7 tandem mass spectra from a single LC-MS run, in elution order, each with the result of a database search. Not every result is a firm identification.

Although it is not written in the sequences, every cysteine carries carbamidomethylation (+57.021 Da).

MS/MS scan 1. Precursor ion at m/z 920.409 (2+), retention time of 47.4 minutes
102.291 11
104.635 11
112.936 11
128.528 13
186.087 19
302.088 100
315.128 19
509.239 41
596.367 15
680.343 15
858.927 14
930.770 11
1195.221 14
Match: NAEELM[+15.9949]DENAVVM[+15.9949]QSK, low, 60%
Ions assigned:
102.291 11 unknown
104.635 11 unknown
112.936 11 unknown
128.528 13 unknown
186.087 19 b2
302.088 100 unknown
315.128 19 b3
509.239 41 y4
596.367 15 unknown
680.343 15 unknown
858.927 14 unknown
930.770 11 unknown
1195.221 14 unknown

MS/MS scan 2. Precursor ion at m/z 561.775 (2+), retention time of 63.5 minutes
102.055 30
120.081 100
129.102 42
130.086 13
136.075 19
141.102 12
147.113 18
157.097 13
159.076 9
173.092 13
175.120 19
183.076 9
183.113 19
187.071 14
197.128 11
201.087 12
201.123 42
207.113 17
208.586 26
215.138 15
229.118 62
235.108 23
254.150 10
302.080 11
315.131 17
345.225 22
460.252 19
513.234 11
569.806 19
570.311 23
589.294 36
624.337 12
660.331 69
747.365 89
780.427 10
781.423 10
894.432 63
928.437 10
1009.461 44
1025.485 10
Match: LDFSAEDAVR, high, 99%
Ions assigned:
102.055 30 E immonium
120.081 100 F immonium
129.102 42 unknown
130.086 13 unknown
136.075 19 unknown
141.102 12 unknown
147.113 18 unknown
157.097 13 unknown
159.076 9 int. SA
173.092 13 int. AE-28
175.120 19 y1
183.076 9 int. AE-18
183.113 19 unknown
187.071 14 int. DA
197.128 11 unknown
201.087 12 int. AE
201.123 42 a2
207.113 17 int. FS-28
208.586 26 unknown
215.138 15 unknown
229.118 62 b2
235.108 23 int. FS
254.150 10 unknown
302.080 11 unknown
315.131 17 unknown
345.225 22 y3
460.252 19 y4
513.234 11 unknown
569.806 19 unknown
570.311 23 unknown
589.294 36 y5
624.337 12 unknown
660.331 69 y6
747.365 89 y7
780.427 10 unknown
781.423 10 unknown
894.432 63 y8
928.437 10 unknown
1009.461 44 y9
1025.485 10 unknown

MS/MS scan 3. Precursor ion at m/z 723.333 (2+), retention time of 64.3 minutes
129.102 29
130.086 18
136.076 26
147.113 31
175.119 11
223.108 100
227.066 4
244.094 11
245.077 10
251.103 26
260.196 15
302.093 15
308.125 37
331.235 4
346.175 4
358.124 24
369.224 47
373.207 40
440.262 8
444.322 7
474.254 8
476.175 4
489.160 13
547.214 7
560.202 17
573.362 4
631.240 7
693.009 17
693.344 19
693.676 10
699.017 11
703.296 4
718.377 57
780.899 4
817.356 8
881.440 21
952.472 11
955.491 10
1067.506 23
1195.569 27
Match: SYGADAYPFTPEK, high, 99%
Ions assigned:
129.102 29 y1-18
130.086 18 y1-17
136.076 26 Y immonium
147.113 31 y1
175.119 11 unknown
223.108 100 a2
227.066 4 unknown
244.094 11 int. GAD
245.077 10 unknown
251.103 26 b2
260.196 15 unknown
302.093 15 unknown
308.125 37 b3
331.235 4 unknown
346.175 4 int. PFT
358.124 24 unknown
369.224 47 unknown
373.207 40 y3
440.262 8 unknown
444.322 7 unknown
474.254 8 y4
476.175 4 b5-18
489.160 13 unknown
547.214 7 b6-18
560.202 17 unknown
573.362 4 unknown
631.240 7 unknown
693.009 17 unknown
693.344 19 unknown
693.676 10 unknown
699.017 11 unknown
703.296 4 unknown
718.377 57 y6
780.899 4 unknown
817.356 8 unknown
881.440 21 y7
952.472 11 y8
955.491 10 unknown
1067.506 23 y9
1195.569 27 y11

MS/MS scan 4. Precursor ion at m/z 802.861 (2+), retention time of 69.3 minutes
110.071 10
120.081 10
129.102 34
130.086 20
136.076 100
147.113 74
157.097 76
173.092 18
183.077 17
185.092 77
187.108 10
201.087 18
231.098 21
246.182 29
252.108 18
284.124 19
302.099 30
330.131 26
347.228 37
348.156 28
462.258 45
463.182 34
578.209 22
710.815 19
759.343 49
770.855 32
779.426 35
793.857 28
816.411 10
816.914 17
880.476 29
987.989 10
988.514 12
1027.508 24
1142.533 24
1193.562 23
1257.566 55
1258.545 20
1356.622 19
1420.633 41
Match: SPYDDM[+15.9949]TGFIDTVK, high, 99%
Ions assigned:
110.071 10 unknown
120.081 10 F immonium
129.102 34 y1-18
130.086 20 y1-17
136.076 100 Y immonium
147.113 74 y1
157.097 76 a2
173.092 18 unknown
183.077 17 unknown
185.092 77 b2
187.108 10 unknown
201.087 18 unknown
231.098 21 unknown
246.182 29 y2
252.108 18 unknown
284.124 19 unknown
302.099 30 unknown
330.131 26 unknown
347.228 37 y3
348.156 28 b3
462.258 45 y4
463.182 34 b4
578.209 22 b5
710.815 19 y12(2+)
759.343 49 y13(2+)
770.855 32 unknown
779.426 35 y7
793.857 28 precursor-18(2+)
816.411 10 unknown
816.914 17 unknown
880.476 29 y8
987.989 10 unknown
988.514 12 unknown
1027.508 24 y9
1142.533 24 y10
1193.562 23 y11-64
1257.566 55 y11
1258.545 20 unknown
1356.622 19 y12-64
1420.633 41 y12

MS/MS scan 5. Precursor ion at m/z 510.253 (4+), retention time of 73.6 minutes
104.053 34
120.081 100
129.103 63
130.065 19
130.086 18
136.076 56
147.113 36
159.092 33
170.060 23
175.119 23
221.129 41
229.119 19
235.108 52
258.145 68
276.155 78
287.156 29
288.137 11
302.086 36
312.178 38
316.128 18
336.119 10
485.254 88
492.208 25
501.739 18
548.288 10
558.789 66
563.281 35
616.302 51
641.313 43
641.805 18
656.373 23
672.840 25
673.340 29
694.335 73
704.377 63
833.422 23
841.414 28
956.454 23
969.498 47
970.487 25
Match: VKGDYMLDFPDRPLDEK, fairly high, 90%
Ions assigned:
104.053 34 M immonium
120.081 100 F immonium
129.103 63 y1-18
130.065 19 unknown
130.086 18 y1-17
136.076 56 Y immonium
147.113 36 y1
159.092 33 unknown
170.060 23 unknown
175.119 23 unknown
221.129 41 unknown
229.119 19 int. LD
235.108 52 unknown
258.145 68 y2-18
276.155 78 y2
287.156 29 unknown
288.137 11 unknown
302.086 36 unknown
312.178 38 unknown
316.128 18 unknown
336.119 10 int. GDY
485.254 88 y8(2+)
492.208 25 unknown
501.739 18 unknown
548.288 10 unknown
558.789 66 y9(2+)
563.281 35 b5
616.302 51 y10(2+)
641.313 43 unknown
641.805 18 unknown
656.373 23 unknown
672.840 25 y11(2+)
673.340 29 y11(2+) isotope
694.335 73 b6
704.377 63 unknown
833.422 23 unknown
841.414 28 unknown
956.454 23 unknown
969.498 47 y8
970.487 25 unknown

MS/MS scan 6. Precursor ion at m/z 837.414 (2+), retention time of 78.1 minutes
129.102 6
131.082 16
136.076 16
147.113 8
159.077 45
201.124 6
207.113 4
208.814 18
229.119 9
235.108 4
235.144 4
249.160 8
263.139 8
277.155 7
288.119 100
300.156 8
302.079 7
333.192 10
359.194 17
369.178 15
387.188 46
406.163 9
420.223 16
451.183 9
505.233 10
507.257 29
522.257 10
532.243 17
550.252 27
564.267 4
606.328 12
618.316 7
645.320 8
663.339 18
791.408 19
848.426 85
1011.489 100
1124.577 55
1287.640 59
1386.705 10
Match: SAEVYLYGGQVSSWK, high, 99%
Ions assigned:
129.102 6 y1-18
131.082 16 a2
136.076 16 Y immonium
147.113 8 y1
159.077 45 b2
201.124 6 int. EV-28
207.113 4 unknown
208.814 18 unknown
229.119 9 int. EV
235.108 4 unknown
235.144 4 int. VY-28
249.160 8 int. YL-28
263.139 8 int. VY
277.155 7 int. YL
288.119 100 b3
300.156 8 int. AEV
302.079 7 unknown
333.192 10 y2
359.194 17 a4
369.178 15 b4-18
387.188 46 b4
406.163 9 unknown
420.223 16 y3
451.183 9 unknown
505.233 10 unknown
507.257 29 y4
522.257 10 a5
532.243 17 b5-18
550.252 27 b5
564.267 4 unknown
606.328 12 y5
618.316 7 unknown
645.320 8 b6-18
663.339 18 b6
791.408 19 y7
848.426 85 y8
1011.489 100 y9
1124.577 55 y10
1287.640 59 y11
1386.705 10 y12

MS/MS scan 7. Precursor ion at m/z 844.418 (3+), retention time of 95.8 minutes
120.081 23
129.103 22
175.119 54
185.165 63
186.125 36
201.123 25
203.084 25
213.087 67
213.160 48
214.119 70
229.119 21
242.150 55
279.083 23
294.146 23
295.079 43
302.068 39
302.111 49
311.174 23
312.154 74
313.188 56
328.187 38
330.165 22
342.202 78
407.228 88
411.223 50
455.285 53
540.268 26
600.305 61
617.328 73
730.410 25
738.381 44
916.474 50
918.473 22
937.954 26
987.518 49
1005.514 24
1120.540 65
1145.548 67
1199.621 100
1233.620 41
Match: IQDCFGRPISSAPDAWIDVVER, fairly high, 90%
Ions assigned:
120.081 23 F immonium
129.103 22 unknown
175.119 54 y1
185.165 63 unknown
186.125 36 unknown
201.123 25 unknown
203.084 25 unknown
213.087 67 unknown
213.160 48 unknown
214.119 70 unknown
229.119 21 unknown
242.150 55 b2
279.083 23 unknown
294.146 23 unknown
295.079 43 unknown
302.068 39 unknown
302.111 49 unknown
311.174 23 unknown
312.154 74 unknown
313.188 56 unknown
328.187 38 int. IDV
330.165 22 unknown
342.202 78 unknown
407.228 88 unknown
411.223 50 unknown
455.285 53 unknown
540.268 26 unknown
600.305 61 y10(2+)
617.328 73 y5
730.410 25 y6
738.381 44 unknown
916.474 50 y7
918.473 22 unknown
937.954 26 unknown
987.518 49 y8
1005.514 24 unknown
1120.540 65 unknown
1145.548 67 y20(2+)
1199.621 100 y10
1233.620 41 unknown

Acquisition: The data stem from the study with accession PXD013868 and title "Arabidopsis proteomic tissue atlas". Sample from Arabidopsis thaliana. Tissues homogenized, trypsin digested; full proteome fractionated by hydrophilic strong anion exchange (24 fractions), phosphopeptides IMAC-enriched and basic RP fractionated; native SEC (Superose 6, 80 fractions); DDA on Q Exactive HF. Sample details: strain: Columbia-0; genotype: wild type. The peptides come from proteins digested with trypsin. Spectra were recorded on Q Exactive HF using HCD fragmentation.